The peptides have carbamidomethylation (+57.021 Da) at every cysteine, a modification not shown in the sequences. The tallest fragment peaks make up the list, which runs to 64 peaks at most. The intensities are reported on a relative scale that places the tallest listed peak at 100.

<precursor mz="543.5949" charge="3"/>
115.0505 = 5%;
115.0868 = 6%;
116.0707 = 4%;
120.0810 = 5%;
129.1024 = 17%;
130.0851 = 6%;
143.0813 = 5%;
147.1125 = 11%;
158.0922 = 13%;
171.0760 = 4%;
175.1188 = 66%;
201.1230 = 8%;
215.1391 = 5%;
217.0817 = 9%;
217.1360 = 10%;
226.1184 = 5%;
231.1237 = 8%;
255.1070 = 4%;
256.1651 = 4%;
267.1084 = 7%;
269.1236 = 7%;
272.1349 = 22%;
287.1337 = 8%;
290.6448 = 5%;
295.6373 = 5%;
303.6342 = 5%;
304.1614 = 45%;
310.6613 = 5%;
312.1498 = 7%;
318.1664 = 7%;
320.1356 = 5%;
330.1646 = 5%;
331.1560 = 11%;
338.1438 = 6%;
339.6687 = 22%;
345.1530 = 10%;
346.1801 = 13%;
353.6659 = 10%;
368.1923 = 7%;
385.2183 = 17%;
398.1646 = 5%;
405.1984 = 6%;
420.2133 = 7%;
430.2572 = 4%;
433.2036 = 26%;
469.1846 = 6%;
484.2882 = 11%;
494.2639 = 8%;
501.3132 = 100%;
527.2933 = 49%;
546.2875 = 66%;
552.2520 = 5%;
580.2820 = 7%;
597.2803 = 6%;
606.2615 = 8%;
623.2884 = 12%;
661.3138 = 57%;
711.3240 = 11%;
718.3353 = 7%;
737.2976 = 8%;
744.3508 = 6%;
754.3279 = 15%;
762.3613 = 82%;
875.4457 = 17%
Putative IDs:
- [Carbamyl]-NKHEAMITDLEER 0.99
Modifications: carbamylation on the N-terminus; Molecular formula: C66H109N21O25S; Calculated mass: 1627.7624 Da; Precursor error: +0.3 ppm; Protein match: Myosin-9 (MYH9, P35579); Order not fixed by the main ion series: N1-E4
Interpreted peaks:
158.0922	y1-NH3
175.1188	y1
215.1391	internal-IT
217.0817	internal-TD
267.1084	internal-HE
269.1236	b2-NH3
287.1337	y2-NH3
303.6342	b5-NH3(2+)
304.1614	y2
312.1498	b5(2+)
320.1356	internal-HEA-H2O
330.1646	internal-ITD
338.1438	internal-HEA
346.1801	internal-MIT
405.1984	b3-H2O
433.2036	y3
469.1846	internal-HEAM
546.2875	y4
552.2520	b4
606.2615	b5-NH3
623.2884	b5
661.3138	y5
737.2976	b6-NH3
744.3508	y6-H2O
754.3279	b6
762.3613	y6
875.4457	y7

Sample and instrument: Source species: Homo sapiens. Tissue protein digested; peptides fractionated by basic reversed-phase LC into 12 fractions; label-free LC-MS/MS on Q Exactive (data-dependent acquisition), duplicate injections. The sample: material: lung tissue; clinical group: lung squamous cell carcinoma tumor; method: label-free LC-MS/MS, Q Exactive, basic reversed-phase fractionation; fraction: bRPLC fraction 12. Digested with trypsin. Fragmentation was carried out by HCD.